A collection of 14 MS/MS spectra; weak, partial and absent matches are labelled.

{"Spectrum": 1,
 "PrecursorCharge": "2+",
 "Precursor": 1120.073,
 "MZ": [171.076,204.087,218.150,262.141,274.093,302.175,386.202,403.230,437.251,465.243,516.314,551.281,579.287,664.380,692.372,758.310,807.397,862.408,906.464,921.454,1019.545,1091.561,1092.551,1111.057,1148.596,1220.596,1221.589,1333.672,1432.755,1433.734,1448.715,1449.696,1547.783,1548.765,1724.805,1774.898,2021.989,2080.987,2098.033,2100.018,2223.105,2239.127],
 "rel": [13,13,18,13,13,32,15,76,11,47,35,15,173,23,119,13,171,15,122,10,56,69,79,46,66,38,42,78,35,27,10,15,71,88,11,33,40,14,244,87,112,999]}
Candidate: LGE[+14.0157]HNIEVLEGNEQFINAAK [0.20] or LGEHNIE[+14.0157]VLEGNEQFINAAK [0.15]
Explained peaks, assuming the first: 218.150 is y2, 403.230 is y4, 516.314 is y5, 1091.561 is y10, 1220.596 is y11, 1333.672 is y12, 1432.755 is y13, 807.397 is b7, 906.464 is b8, 1019.545 is b9, 1148.596 is b10, 1448.715 is b13, 862.408 is b15++, 2021.989 is b18, 386.202 is y4-NH3, 1111.057 is precursor-H2O++, 2239.127 is precursor, 1221.589 is y11 isotope

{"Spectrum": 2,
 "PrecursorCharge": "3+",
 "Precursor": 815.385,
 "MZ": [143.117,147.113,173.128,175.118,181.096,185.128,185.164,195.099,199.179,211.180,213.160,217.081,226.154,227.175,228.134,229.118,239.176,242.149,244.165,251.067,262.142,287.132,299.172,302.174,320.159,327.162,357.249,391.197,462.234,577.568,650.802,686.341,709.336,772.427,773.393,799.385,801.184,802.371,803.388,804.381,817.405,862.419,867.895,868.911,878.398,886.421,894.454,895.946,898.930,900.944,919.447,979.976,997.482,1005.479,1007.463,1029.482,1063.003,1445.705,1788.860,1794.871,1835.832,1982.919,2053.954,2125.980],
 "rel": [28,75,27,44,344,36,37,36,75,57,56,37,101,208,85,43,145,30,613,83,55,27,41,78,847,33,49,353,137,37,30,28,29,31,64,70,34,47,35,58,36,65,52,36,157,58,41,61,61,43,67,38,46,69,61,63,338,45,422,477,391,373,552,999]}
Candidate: YK[+27.9949]AAFTEC[+57.0215]C[+57.0215]QAADKAAC[+57.0215]LLPK [0.85]
Formula: C105H166N28O33S3; Calculated monoisotopic mass: 2443.1334 Da; Organism: Homo sapiens; Order not shown by the fragments: Y1-K2, C9-K14, A15-L18
Explained peaks: 147.113 is y1, 244.165 is y2, 357.249 is y3, 772.427 is y7, 1445.705 is y13, 803.388 is y14++, 867.895 is y15++, 1835.832 is y16, 1982.919 is y17, 2053.954 is y18, 1063.003 is y19++, 320.159 is b2, 391.197 is b3, 462.234 is b4, 226.154 is y2-H2O, 199.179 is LL-CO internal, 227.175 is LL internal, 228.134 is K[+27.9949]A internal, 299.172 is K[+27.9949]AA internal

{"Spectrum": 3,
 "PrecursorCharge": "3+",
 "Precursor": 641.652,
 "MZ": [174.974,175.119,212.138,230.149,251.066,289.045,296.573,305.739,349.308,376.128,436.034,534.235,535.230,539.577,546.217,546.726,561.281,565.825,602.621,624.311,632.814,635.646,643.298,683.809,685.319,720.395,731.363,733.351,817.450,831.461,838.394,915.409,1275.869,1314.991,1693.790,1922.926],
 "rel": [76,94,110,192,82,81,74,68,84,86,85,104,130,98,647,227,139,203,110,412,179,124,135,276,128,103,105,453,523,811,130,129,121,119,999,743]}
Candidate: TKEVVC[+71.0371]TNC[+57.0215]PTGTTGKR [0.40]
Explained peaks: 175.119 is y1, 720.395 is y7, 817.450 is y8, 683.809 is y12++, 733.351 is y13++, 1693.790 is y15, 230.149 is b2, 731.363 is b6, 838.394 is y15-H2O++, 212.138 is b2-H2O, 635.646 is precursor-H2O+++, 1922.926 is precursor, 376.128 is TNC[+57.0215] internal

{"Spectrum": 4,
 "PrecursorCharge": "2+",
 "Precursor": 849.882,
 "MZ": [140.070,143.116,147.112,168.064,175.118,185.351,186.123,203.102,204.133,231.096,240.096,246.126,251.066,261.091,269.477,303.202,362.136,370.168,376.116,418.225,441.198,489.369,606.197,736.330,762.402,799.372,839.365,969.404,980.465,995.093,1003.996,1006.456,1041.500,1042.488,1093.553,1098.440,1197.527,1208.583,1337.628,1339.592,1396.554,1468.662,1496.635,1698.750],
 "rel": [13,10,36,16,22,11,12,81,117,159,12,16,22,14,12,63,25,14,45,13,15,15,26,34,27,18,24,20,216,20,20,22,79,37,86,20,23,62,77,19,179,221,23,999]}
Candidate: TEMEDLMSSK[+14.0157]DDVGK [0.75] or TEMEDLMSSKD[+14.0157]DVGK [0.10]
Organism: Homo sapiens
Explained peaks, assuming the first: 147.112 is y1, 204.133 is y2, 303.202 is y3, 418.225 is y4, 762.402 is y7, 980.465 is y9, 1093.553 is y10, 1208.583 is y11, 1337.628 is y12, 1468.662 is y13, 231.096 is b2, 362.136 is b3, 606.197 is b5, 1396.554 is b12, 186.123 is y2-H2O, 203.102 is a2, 1698.750 is precursor, 261.091 is EM internal, 376.116 is MED internal

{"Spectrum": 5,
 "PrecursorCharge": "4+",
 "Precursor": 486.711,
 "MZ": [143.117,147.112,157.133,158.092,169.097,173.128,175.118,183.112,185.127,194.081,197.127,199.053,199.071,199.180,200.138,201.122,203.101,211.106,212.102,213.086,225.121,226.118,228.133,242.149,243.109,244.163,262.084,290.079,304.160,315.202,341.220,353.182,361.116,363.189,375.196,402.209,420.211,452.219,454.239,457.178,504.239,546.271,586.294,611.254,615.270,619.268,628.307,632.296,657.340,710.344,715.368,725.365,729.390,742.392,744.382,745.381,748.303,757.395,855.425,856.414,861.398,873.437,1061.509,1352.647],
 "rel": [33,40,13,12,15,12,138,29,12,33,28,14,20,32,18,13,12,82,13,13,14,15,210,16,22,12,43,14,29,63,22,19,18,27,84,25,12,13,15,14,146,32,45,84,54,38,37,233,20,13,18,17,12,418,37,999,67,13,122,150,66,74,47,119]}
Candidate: C[+57.0215]EAC[+57.0215]APGHFGDPSRP[+15.9949]GGR [0.40]
Explained peaks: 175.118 is y1, 402.209 is y4, 742.392 is y7, 1061.509 is y10, 1352.647 is y13, 290.079 is b2, 361.116 is b3, 158.092 is y1-NH3, 725.365 is y7-NH3, 363.189 is y7-NH3++, 420.211 is y8-H2O++, 262.084 is a2, 226.118 is APG internal, 454.239 is PSRP[+15.9949] internal, 457.178 is HFGD internal, 611.254 is PGHFGD internal

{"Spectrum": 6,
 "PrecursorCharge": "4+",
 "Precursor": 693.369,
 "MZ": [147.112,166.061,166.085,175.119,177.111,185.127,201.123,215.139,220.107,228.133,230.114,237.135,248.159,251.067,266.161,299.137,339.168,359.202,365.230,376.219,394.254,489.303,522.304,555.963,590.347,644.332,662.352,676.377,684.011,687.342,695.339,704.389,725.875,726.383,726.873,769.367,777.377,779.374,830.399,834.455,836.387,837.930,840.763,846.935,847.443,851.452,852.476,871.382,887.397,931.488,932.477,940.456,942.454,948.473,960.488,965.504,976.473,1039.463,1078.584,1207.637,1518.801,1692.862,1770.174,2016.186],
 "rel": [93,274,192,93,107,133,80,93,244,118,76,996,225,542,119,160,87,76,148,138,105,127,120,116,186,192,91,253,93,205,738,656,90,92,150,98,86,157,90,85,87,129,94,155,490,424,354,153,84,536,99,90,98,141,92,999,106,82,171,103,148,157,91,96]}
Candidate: VHKPPKVQEKC[+47.9847]QLEINFNTLQTK [0.80]
Explained peaks: 147.112 is y1, 248.159 is y2, 376.219 is y3, 489.303 is y4, 590.347 is y5, 704.389 is y6, 851.452 is y7, 965.504 is y8, 1078.584 is y9, 1207.637 is y10, 695.339 is y17+++, 237.135 is b2, 365.230 is b3, 522.304 is b9++, 725.875 is b12++, 1692.862 is b14, 846.935 is b14++, 960.488 is b16++, 948.473 is y8-NH3, 837.930 is b14-H2O++, 215.139 is TL internal, 228.133 is VQ internal, 230.114 is QT internal, 266.161 is HK internal, 726.383 is b12++ isotope

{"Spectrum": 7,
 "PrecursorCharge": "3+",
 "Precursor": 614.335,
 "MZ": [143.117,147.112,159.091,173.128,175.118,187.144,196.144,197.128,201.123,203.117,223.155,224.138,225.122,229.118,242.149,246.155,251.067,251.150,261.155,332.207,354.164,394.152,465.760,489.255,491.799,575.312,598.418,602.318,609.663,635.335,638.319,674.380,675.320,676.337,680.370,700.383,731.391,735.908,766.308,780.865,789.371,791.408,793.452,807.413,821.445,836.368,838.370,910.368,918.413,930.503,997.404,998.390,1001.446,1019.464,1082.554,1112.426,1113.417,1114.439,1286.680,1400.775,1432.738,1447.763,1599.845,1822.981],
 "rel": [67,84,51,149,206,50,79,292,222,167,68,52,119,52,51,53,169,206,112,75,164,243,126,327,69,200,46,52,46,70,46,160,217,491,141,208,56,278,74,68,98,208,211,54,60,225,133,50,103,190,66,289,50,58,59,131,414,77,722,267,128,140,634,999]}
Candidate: QLEAIDQLHLEYAK[+14.0157]R [0.75] or QLEAIDQLHLE[+14.0157]YAKR [0.15]
Organism: Homo sapiens
Explained peaks, assuming the first: 175.118 is y1, 680.370 is y5, 793.452 is y6, 930.503 is y7, 465.760 is y7++, 1286.680 is y10, 700.383 is y11++, 735.908 is y12++, 1599.845 is y13, 242.149 is b2, 635.335 is y10-NH3++, 224.138 is b2-H2O, 225.122 is b2-NH3, 354.164 is b3-NH3

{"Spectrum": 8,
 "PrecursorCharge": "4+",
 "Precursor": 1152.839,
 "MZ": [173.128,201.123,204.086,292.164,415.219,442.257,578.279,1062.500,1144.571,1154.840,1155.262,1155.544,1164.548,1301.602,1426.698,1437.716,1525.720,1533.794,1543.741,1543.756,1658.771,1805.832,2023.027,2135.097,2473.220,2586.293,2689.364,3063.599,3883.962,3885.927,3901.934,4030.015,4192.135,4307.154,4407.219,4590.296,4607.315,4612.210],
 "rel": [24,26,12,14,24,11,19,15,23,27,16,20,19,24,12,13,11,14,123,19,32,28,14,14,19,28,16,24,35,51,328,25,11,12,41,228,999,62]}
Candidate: SIVDYKPNLDLLEQQHQLIQEALIFDNKHTNYTMEHIR selected as M+1 [0.85]
Formula: C205H320N56O63S; Calculated monoisotopic mass: 4606.3278 Da; Organism: Homo sapiens; Order not shown by the fragments: S1-I2, V3-D4, P7-Q17, I19-I24, N27-K28, T30-R38
Explained peaks: 1164.548 is y9, 1301.602 is y10, 1543.741 is y12, 1658.771 is y13, 1805.832 is y14, 2473.220 is y20, 2586.293 is y21, 3901.934 is y32, 4030.015 is y33, 4407.219 is y36, 201.123 is b2, 415.219 is b4, 578.279 is b5, 2135.097 is b18, 1525.720 is y12-H2O, 3883.962 is y32-H2O, 173.128 is a2, 4607.315 is precursor

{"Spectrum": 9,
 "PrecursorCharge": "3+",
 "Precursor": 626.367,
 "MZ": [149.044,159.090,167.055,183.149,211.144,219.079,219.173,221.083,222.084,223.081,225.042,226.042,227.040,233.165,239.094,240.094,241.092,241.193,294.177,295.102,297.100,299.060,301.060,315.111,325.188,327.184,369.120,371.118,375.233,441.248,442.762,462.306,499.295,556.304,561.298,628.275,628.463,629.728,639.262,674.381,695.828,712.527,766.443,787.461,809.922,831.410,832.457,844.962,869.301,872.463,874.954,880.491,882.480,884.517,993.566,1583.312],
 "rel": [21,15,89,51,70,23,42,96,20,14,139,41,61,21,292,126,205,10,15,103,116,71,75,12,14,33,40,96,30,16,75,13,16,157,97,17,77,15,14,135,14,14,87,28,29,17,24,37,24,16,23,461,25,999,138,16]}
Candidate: K[+14.0157]EGGLGPLNIPLLADVTR [0.70] or KE[+14.0157]GGLGPLNIPLLADVTR [0.15]
Organism: Homo sapiens
Explained peaks, assuming the first: 375.233 is y3, 561.298 is y5, 674.381 is y6, 787.461 is y7, 884.517 is y8, 442.762 is y8++, 556.304 is b6, 327.184 is b7++, 766.443 is b8, 880.491 is b9, 993.566 is b10, 183.149 is PL-CO internal, 211.144 is PL internal, 325.188 is PLN internal

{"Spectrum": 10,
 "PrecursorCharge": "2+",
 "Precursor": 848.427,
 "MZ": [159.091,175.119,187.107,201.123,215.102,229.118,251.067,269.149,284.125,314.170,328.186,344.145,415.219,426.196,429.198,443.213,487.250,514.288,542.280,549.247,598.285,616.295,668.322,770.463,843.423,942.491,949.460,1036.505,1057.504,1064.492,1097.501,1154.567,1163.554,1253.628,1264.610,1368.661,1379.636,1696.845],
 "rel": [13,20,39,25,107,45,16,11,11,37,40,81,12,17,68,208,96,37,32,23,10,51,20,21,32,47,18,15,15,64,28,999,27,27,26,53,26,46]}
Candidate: no confident match

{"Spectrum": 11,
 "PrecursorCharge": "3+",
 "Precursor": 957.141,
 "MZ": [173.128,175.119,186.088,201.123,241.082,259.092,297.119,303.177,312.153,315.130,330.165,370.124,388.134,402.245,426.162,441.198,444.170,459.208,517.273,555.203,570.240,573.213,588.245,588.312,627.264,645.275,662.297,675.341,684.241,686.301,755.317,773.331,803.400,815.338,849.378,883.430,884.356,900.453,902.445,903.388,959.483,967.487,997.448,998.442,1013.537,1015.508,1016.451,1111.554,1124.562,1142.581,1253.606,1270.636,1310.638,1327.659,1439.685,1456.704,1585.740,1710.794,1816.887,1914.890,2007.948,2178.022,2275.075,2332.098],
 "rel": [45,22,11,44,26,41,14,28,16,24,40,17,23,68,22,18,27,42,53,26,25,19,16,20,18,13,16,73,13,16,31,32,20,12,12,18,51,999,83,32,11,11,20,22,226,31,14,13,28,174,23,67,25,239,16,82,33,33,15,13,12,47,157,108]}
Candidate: GLTGPIGPP[+15.9949]GPAGAP[+15.9949]GDKGESGPSGPAGPTGAR [0.25] or EELIC[+57.0215]LKSNHEEEVNTLRSQLGDR [0.10]
Explained peaks, assuming the first: 175.119 is y1, 303.177 is y3, 967.487 is y11, 1111.554 is y13, 1710.794 is y19, 1013.537 is b12-H2O

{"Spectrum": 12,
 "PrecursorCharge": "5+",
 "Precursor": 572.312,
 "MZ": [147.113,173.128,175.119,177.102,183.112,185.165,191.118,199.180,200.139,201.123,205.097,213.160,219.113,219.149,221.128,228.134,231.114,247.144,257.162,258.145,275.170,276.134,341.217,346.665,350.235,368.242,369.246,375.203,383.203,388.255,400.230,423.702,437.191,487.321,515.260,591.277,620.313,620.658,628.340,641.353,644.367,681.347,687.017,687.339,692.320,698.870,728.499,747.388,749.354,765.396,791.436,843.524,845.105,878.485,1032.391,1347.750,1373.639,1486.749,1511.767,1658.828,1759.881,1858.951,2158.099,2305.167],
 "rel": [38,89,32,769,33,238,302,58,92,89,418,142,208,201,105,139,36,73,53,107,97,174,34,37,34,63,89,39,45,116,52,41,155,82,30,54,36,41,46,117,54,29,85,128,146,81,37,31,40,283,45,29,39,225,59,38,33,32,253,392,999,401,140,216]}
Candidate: unassigned

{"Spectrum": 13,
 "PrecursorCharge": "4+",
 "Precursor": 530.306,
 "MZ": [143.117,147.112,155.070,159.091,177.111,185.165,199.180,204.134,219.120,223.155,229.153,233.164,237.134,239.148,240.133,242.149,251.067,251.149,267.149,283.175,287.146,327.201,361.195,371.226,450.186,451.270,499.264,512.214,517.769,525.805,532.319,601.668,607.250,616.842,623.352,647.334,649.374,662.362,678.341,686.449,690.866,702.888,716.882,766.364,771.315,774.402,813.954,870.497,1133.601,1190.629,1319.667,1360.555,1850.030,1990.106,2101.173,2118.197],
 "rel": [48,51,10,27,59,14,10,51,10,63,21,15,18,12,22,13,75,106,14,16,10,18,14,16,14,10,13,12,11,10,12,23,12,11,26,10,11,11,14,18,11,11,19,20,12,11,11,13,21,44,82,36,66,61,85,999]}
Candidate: HLQLAIRNDEELNK[+14.0157]LLGK [0.35]
Explained peaks: 147.112 is y1, 204.134 is y2, 686.449 is y6, 813.954 is y14++, 870.497 is y15++, 623.352 is y16+++, 251.149 is b2, 1190.629 is b10, 1319.667 is b11, 716.882 is b12++, 1850.030 is y16-H2O, 361.195 is b3-H2O, 223.155 is a2, 525.805 is precursor-H2O++++, 2118.197 is precursor

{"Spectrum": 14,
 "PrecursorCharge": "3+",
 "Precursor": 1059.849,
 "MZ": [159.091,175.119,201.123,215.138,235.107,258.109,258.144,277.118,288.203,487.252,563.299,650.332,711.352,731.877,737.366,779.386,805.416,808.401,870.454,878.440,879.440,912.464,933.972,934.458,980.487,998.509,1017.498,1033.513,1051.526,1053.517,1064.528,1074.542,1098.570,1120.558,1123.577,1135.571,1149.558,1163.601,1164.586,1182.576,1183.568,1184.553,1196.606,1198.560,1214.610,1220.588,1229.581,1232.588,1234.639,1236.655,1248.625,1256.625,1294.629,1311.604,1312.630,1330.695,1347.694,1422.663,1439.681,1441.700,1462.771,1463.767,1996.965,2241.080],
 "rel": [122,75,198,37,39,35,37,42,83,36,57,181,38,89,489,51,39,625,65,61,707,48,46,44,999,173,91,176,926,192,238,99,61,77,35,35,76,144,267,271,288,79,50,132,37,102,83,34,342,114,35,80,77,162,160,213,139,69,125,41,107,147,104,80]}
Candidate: DIKEK[+14.0157]LC[+57.0215]YVALDFEQEMATAASSSSLEK [0.35] or DIK[+14.0157]EKLC[+57.0215]YVALDFEQEMATAASSSSLEK [0.35] or DIKE[+14.0157]KLC[+57.0215]YVALDFEQEMATAASSSSLEK [0.05] or D[+14.0157]IKEKLC[+57.0215]YVALDFEQEMATAASSSSLEK [0.05]
Explained peaks, assuming the first: 563.299 is y5, 650.332 is y6, 737.366 is y7, 808.401 is y8, 879.440 is y9, 980.487 is y10, 1051.526 is y11, 1182.576 is y12, 1311.604 is y13, 1439.681 is y14, 1064.528 is b8, 1163.601 is b9, 1234.639 is b10, 1462.771 is b12, 731.877 is b12++, 805.416 is b13++, 933.972 is b15++, 998.509 is b16++, 258.144 is y2-H2O, 1033.513 is y11-H2O, 1422.663 is y14-NH3, 1330.695 is b11-NH3, 201.123 is a2, 258.109 is EQ internal, 277.118 is FE internal, 1463.767 is b12 isotope

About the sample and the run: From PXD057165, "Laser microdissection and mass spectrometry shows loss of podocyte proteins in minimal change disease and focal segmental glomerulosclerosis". Sample: Homo sapiens. For digestion, trypsin was used. Acquisition instrument: Q Exactive.